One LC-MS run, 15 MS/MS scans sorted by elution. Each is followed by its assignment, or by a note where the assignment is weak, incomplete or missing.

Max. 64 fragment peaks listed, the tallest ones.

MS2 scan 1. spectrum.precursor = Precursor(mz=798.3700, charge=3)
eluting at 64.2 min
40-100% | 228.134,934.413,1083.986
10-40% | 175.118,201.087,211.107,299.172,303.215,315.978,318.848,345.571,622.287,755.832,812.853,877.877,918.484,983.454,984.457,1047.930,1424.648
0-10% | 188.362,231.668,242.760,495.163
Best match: VQAEVIENSSC[+57.0215]EEC[+57.0215]ENVIKR (prob. 0.90)
Theoretical neutral mass: 2392.0999 Da
Peak identities: 228.134 b2, 211.107 b2-NH3, 812.853 y13^2+, 983.454 y16^2+, 175.118 y1, 299.172 b3, 918.484 y7, 755.832 y12^2+, 201.087 int(AE), 303.215 y2

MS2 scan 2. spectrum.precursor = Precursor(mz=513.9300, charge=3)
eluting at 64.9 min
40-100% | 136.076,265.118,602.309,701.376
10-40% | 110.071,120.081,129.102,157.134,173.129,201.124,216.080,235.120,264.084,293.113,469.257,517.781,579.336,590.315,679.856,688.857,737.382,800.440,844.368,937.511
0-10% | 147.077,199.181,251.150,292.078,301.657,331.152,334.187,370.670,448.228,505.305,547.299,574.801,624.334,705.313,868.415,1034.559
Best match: YEVNPHVVPQMAR (prob. 0.99)
Theoretical neutral mass: 1538.7664 Da
Peak identities: 136.076 imm(Y), 602.309 y5, 265.118 a2, 701.376 y6, 800.440 y7, 517.781 y9^2+, 469.257 y8^2+, 235.120 int(PH), 293.113 b2, 679.856 y12-H2O^2+, 110.071 imm(H), 688.857 y12^2+, 937.511 y8, 624.334 y11^2+, 1034.559 y9, 301.657 y5^2+, 334.187 int(PHV), 574.801 y10^2+, 448.228 int(VNPH), 370.670 b6^2+

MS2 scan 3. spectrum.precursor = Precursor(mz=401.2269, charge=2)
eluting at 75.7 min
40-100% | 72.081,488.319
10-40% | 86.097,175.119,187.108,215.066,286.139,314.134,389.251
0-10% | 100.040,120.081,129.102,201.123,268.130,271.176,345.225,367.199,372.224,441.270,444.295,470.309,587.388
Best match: [+42.0106]-GDVVTIR (prob. 0.99)
Theoretical neutral mass: 800.4392 Da
Peak identities: 72.081 imm(V), 488.319 y4, 86.097 imm(L/I), 389.251 y3, 286.139 a3, 175.119 y1, 314.134 b3, 215.066 b2, 201.123 int(VT), 100.040 b1, 587.388 y5, 271.176 y2-NH3, 470.309 y4-H2O, 372.224 y3-NH3

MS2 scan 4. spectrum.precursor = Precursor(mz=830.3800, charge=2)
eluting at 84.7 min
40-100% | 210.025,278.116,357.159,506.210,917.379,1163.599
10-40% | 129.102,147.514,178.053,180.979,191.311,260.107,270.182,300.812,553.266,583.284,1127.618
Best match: TTGGAAAAAAPGGAEPMQM (prob. 0.60)
Peak identities: 506.210 y4, 917.379 y9, 357.159 int(PMQ), 278.116 y2, 583.284 b8-H2O, 260.107 y2-H2O

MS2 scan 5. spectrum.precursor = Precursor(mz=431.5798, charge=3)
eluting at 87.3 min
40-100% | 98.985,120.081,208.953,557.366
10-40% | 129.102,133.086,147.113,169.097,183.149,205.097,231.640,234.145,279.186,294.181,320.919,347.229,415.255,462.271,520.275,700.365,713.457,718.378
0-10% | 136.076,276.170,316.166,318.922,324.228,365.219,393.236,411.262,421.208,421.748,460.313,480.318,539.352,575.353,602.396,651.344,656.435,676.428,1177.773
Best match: KYEVPTIPAFK (prob. 0.99)
Theoretical neutral mass: 1291.7176 Da
Peak identities: 120.081 imm(F), 462.271 y4, 129.102 y1-H2O, 231.640 y4^2+, 294.181 y2, 147.113 y1, 520.275 b4, 700.365 b6-H2O, 718.378 b6, 365.219 y3, 136.076 imm(Y), 316.166 int(PAF), 276.170 y2-H2O, 421.208 b3, 575.353 y5, 411.262 int(VPTI)

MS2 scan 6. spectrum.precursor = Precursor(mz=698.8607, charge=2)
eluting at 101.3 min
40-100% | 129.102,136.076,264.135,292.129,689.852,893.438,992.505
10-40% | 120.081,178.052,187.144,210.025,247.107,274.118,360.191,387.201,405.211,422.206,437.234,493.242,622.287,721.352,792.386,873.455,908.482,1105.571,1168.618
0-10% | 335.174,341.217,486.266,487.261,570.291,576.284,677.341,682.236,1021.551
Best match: QYIVTAVEASMGK (prob. 0.99)
Theoretical neutral mass: 1395.7068 Da
Peak identities: 129.102 y1-H2O, 893.438 y9, 264.135 a2, 689.852 parent-H2O^2+, 136.076 imm(Y), 992.505 y10, 292.129 b2, 274.118 b2-H2O, 792.386 y8, 405.211 b3, 493.242 y5, 387.201 b3-H2O, 721.352 y7, 622.287 y6, 422.206 y4, 335.174 y3, 486.266 b4-H2O

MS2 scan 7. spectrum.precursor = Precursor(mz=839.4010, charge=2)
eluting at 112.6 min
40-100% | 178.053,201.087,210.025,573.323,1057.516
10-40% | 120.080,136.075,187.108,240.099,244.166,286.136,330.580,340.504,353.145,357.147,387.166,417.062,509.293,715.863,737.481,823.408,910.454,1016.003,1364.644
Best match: AELGSYFSSYPDTIK (prob. 0.90)
Theoretical neutral mass: 1676.7934 Da
Peak identities: 573.323 y5, 1057.516 y9, 201.087 b2, 136.075 imm(Y), 910.454 y8, 1364.644 y12, 120.080 imm(F), 823.408 y7

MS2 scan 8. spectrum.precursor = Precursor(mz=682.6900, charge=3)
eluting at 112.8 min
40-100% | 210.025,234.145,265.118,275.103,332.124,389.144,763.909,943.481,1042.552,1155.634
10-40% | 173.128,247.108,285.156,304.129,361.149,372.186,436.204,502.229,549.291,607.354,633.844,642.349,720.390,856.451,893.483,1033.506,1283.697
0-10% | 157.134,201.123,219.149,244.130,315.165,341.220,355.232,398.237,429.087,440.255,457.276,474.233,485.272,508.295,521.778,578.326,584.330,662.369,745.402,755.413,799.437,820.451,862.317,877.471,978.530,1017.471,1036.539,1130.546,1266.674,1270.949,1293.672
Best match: EYGGLSGVQLVSGHILSDSK (prob. 0.99)
Theoretical neutral mass: 2045.0429 Da
Peak identities: 943.481 y9, 265.118 a2, 1042.552 y10, 389.144 b4-H2O, 234.145 y2, 763.909 y15^2+, 332.124 b3-H2O, 275.103 b2-H2O, 1155.634 y11, 549.291 y5, 856.451 y8, 720.390 y14^2+, 642.349 y12^2+, 436.204 y4, 173.128 int(LS-CO), 372.186 int(SGVQ), 1283.697 y12, 633.844 y12-NH3^2+, 285.156 int(GVQ), 502.229 b5-H2O, 877.471 y18^2+, 244.130 int(SGV), 201.123 int(LS), 662.369 y6, 1266.674 y12-NH3, 820.451 y16^2+, 315.165 int(GGLS), 799.437 y7, 341.220 int(VQL), 578.326 y11^2+, 398.237 int(GVQL), 521.778 y10^2+

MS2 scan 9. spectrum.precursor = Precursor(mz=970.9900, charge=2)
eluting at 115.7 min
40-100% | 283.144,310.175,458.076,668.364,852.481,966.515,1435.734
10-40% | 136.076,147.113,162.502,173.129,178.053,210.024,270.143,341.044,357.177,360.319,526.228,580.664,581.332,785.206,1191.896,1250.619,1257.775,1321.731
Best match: STVSMNQNLNAISSAIYK (prob. 0.90)
Theoretical neutral mass: 1939.9673 Da
Peak identities: 668.364 y6, 310.175 y2, 966.515 y9, 852.481 y8, 1435.734 y13, 357.177 b4-H2O, 1321.731 y12, 147.113 y1, 270.143 b3-H2O, 581.332 y5, 136.076 imm(Y)

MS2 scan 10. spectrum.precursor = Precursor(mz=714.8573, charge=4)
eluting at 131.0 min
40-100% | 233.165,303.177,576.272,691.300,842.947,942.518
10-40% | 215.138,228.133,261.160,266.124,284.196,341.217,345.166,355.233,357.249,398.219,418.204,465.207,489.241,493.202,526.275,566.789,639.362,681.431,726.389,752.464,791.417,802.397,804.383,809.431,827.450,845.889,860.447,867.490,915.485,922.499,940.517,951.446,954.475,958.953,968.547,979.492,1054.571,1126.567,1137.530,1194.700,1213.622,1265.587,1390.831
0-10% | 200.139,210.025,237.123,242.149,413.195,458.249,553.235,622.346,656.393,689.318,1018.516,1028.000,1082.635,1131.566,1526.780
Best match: LFHQISTLNLSEAHQWFIDSADQR (prob. 0.99)
Theoretical neutral mass: 2855.3991 Da
Peak identities: 691.300 y6, 303.177 y2, 233.165 a2, 576.272 y5, 804.383 y7, 639.362 b5, 951.446 y8, 958.953 y16^2+, 261.160 b2, 1137.530 y9, 860.447 b15^2+, 526.275 b4, 1054.571 b9, 809.431 b7-H2O, 827.450 b7, 1265.587 y10, 266.124 int(HQ), 341.217 int(LNL), 940.517 b8, 215.138 int(TL), 398.219 b3, 418.204 y3, 489.241 y4, 228.133 int(LN), 726.389 b6, 200.139 int(LN-CO), 413.195 int(FHQ), 1018.516 b17-NH3^2+, 242.149 int(QI)

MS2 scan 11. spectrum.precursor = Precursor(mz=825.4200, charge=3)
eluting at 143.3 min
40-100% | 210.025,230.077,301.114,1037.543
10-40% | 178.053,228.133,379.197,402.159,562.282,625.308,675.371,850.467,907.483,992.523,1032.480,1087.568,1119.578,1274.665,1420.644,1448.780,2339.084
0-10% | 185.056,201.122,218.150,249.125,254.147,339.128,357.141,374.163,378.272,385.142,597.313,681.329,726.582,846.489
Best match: DNATPYINHPIGVMYILTNEAK (prob. 0.90)
Theoretical neutral mass: 2473.2311 Da
Peak identities: 230.077 b2, 301.114 b3, 1448.780 y13, 402.159 b4, 625.308 int(PYINH), 1087.568 y19^2+, 675.371 y6, 562.282 y5, 201.122 y2-NH3, 218.150 y2

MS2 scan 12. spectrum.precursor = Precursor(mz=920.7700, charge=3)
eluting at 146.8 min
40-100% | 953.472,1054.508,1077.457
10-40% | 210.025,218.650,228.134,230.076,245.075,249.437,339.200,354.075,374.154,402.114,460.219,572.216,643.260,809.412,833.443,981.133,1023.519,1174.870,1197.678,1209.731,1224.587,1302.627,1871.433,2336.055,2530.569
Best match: VNC[+57.0215]PLC[+57.0215]DFAPFSQAVTGSGNQYSIK (prob. 0.60)
Peak identities: 953.472 y9, 1054.508 y10, 1077.457 b9, 809.412 y7, 460.219 int(PFSQ), 374.154 b3

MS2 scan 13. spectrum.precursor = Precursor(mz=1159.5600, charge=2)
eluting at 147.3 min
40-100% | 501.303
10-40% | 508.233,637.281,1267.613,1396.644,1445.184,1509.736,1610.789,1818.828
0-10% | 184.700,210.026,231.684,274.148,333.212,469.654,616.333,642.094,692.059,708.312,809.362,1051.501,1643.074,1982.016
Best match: TDKYEATLEFFDEIDPASVK (prob. 0.90)
Theoretical neutral mass: 2317.1002 Da
Peak identities: 501.303 y5, 508.233 b4, 1610.789 y14, 1396.644 y12, 637.281 b5, 1267.613 y11, 1509.736 y13, 809.362 b7, 708.312 b6, 1051.501 b9, 333.212 y3, 616.333 y6

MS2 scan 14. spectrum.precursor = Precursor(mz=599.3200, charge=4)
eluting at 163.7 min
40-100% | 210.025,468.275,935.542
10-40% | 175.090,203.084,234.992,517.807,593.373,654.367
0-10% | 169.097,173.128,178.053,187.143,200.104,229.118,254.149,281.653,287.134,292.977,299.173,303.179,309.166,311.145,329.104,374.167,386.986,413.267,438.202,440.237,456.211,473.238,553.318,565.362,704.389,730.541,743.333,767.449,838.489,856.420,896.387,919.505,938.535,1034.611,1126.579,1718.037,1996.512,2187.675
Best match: AMADTLASILSSAQVPAITIHGAR (prob. 0.90)
Theoretical neutral mass: 2393.2737 Da
Peak identities: 935.542 y9, 468.275 y9^2+, 517.807 y10^2+, 654.367 y6, 175.090 a2, 203.084 b2, 200.104 int(AQ), 1034.611 y10, 374.167 int(SSAQ), 440.237 y4, 287.134 int(SAQ), 767.449 y7, 743.333 b8-H2O, 169.097 int(PA), 838.489 y8, 704.389 y14^2+, 856.420 b9-H2O, 303.179 y3, 299.173 int(AQV), 553.318 y5

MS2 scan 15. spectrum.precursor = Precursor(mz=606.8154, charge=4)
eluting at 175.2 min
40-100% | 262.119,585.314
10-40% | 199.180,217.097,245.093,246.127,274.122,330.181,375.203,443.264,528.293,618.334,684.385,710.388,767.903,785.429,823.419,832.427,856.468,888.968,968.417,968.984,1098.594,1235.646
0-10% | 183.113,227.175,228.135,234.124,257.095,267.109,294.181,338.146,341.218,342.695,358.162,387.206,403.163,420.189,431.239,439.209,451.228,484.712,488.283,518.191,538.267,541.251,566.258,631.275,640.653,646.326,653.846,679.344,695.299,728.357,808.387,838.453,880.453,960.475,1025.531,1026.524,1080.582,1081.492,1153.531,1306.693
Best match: FNIIC[+57.0215]LEDLAHEIATVGPHFK (prob. 0.99)
Theoretical neutral mass: 2423.2308 Da
Peak identities: 262.119 b2, 585.314 y5, 246.127 int(IC[+57.0215]-CO), 968.984 y17^2+, 888.968 y16^2+, 832.427 y15^2+, 375.203 b3, 856.468 y8, 199.180 int(II-CO), 274.122 int(IC[+57.0215]), 785.429 y7, 245.093 b2-NH3, 1098.594 y10, 618.334 y11^2+, 684.385 y6, 528.293 y4, 823.419 y15-H2O^2+, 767.903 y14^2+, 1235.646 y11, 710.388 y13^2+, 960.475 y17-NH3^2+, 294.181 y2, 234.124 a2, 228.135 int(NI), 1025.531 y18^2+, 653.846 y12^2+, 358.162 int(LED), 431.239 y3, 1306.693 y12, 518.191 int(C[+57.0215]LED), 880.453 y16-NH3^2+, 646.326 y17^3+, 451.228 int(LAHE), 387.206 int(IIC[+57.0215]), 403.163 int(C[+57.0215]LE), 267.109 int(HE), 227.175 int(II), 838.453 y8-H2O, 342.695 y6^2+, 488.283 b4, 1080.582 y10-H2O, 341.218 int(NII), 439.209 int(GPHF), 338.146 int(AHE), 728.357 b12^2+

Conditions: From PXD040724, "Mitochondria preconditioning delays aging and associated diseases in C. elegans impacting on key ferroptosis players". organism=Caenorhabditis elegans. Experimental condition: material: whole worms; extract: tryptic digest of worm lysate. Proteins were subjected to digestion with trypsin. Recorded on Q Exactive.